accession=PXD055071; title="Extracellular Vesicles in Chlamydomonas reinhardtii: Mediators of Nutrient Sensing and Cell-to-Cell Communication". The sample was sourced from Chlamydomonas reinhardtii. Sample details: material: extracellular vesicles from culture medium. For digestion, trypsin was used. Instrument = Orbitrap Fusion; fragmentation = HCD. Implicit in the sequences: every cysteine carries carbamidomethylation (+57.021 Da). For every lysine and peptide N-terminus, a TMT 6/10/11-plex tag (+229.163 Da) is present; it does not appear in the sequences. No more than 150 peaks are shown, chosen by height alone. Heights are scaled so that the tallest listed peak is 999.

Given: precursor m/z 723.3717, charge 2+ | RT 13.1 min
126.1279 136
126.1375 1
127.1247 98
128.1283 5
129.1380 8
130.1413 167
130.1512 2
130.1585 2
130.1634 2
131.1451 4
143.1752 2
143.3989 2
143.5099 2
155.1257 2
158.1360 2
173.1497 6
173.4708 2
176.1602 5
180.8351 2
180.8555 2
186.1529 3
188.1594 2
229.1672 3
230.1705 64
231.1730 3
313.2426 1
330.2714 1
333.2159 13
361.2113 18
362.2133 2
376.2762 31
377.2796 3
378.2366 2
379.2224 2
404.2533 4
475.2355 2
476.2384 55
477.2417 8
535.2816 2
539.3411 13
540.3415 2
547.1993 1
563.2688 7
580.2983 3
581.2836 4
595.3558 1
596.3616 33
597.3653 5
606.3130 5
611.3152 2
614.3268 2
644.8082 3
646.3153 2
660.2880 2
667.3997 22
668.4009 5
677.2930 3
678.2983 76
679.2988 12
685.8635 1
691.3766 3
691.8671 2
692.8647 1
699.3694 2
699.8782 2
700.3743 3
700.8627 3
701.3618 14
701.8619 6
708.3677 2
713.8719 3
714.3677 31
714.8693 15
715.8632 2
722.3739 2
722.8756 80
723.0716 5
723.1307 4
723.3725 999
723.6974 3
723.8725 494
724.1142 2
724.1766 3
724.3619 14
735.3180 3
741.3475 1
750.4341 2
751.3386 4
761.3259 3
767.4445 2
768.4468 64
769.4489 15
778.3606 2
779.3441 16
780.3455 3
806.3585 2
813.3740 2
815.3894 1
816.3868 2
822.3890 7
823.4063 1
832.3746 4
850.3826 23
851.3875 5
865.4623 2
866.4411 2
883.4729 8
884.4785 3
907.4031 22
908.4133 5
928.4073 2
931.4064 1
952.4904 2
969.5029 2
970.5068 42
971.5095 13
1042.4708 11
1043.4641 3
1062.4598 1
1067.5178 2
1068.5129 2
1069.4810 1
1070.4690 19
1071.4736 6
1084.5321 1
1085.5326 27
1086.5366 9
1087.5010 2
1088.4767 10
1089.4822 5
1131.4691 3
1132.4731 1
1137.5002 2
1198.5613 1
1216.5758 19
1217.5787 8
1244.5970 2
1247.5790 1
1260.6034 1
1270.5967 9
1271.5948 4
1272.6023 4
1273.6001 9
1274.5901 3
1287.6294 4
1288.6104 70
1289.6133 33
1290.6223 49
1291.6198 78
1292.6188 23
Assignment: MDSDTAGYK
Estimated probability: 99%
Competing matches: n/a
Modified residues: only the fixed ones | Theoretical neutral mass: 1444.7274 Da | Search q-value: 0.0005 | Observed mass: 1444.729 Da
Marked peaks: 376.2762 is y1, 539.3411 is y2, 596.3616 is y3, 667.3997 is y4, 768.4468 is y5, 883.4729 is y6, 970.5068 is y7, 1085.5326 is y8, 361.2113 is b1, 476.2384 is b2, 563.2688 is b3, 678.2983 is b4, 779.3441 is b5, 850.3826 is b6, 907.4031 is b7, 1070.4690 is b8, 750.4341 is y5-H2O, 865.4623 is y6-H2O, 866.4411 is y6-NH3, 952.4904 is y7-H2O, 1067.5178 is y8-H2O, 660.2880 is b4-H2O, 832.3746 is b6-H2O, 333.2159 is a1, 822.3890 is a6, 1042.4708 is a8, 714.3677 is precursor-H2O++, 723.3725 is precursor++, 230.1705 is whole tag, 126.1279 is tag reporter, 127.1247 is tag reporter, 128.1283 is tag reporter, 129.1380 is tag reporter, 130.1413 is tag reporter, 131.1451 is tag reporter, 231.1730 is whole tag M+1, 362.2133 is b1 M+1, 377.2796 is y1 M+1, 477.2417 is b2 M+1, 540.3415 is y2 M+1, 597.3653 is y3 M+1, 668.4009 is y4 M+1, 679.2988 is b4 M+1, 714.8693 is precursor-H2O++ M+1, 723.8725 is precursor++ M+1, 769.4489 is y5 M+1, 780.3455 is b5 M+1, 851.3875 is b6 M+1, 884.4785 is y6 M+1, 908.4133 is b7 M+1, 971.5095 is y7 M+1, 1068.5129 is y8-H2O M+1, 1071.4736 is b8 M+1, 1086.5366 is y8 M+1